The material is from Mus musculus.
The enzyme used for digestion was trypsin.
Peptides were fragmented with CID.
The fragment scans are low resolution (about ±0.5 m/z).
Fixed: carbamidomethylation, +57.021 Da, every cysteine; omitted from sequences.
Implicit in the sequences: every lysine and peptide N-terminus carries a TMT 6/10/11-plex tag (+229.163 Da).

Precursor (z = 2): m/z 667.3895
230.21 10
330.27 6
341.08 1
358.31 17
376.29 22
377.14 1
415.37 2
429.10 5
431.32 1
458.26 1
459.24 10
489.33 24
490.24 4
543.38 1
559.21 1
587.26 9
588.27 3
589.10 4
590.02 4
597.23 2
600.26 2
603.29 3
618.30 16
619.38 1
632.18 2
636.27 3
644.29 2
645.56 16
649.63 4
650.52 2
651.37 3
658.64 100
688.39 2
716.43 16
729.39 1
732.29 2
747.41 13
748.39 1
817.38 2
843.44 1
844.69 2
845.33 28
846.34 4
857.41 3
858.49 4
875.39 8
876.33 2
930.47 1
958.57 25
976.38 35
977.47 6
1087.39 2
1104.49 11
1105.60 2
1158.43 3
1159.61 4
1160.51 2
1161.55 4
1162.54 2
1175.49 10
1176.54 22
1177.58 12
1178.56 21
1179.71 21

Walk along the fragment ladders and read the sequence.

A precursor at m/z 667.3895 with charge 2+ means a neutral mass of 1332.764 Da.

The y series goes from the C-terminus, and its starting value is water plus a proton (19.018):
y1 376.29: +357.27 = K(+229.16)
y2 489.33: +113.04 = L/I
y3 618.30: +128.97 = E
y4 747.41: +129.11 = E
y5 875.39: +127.98 = Q
y6 976.38: +100.99 = T
Remaining mass between the last y ion and MH+: 357.39 = Q with the terminal +229.16

Reading from the N-terminal end, the b series starts at a proton (1.007):
b2 459.24: +458.23 = perhaps D + N, or Q + T, after taking off the terminal +229.16 (order unknown)
b3 587.26: +128.02 = Q
b4 716.43: +129.17 = E
b5 845.33: +128.90 = E
b6 958.57: +113.24 = L/I
The whole peptide (MH+ - H2O) lies 357.19 above the last b ion, matching K(+229.16)

QTQEEIK matches; calculated mass 1332.765 Da. Note that the steps do not separate L from I.

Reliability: confident, 98%
Peak assignments: y1 = 376.29; y2 = 489.33; y3 = 618.30; y4 = 747.41; y5 = 875.39; y6 = 976.38; b2 = 459.24; b3 = 587.26; b4 = 716.43; b5 = 845.33; b6 = 958.57; y5-18 = 857.41; y5-17 = 858.49; a1 = 330.27; a4 = 688.39; b1 or y1-18 = 358.31; precursor-18^2 = 658.64; y1 13C = 377.14; y2 13C = 490.24; b3 13C = 588.27; y3 13C = 619.38; y4 13C = 748.39; b5 13C = 846.34; y5 13C = 876.33; y6 13C = 977.47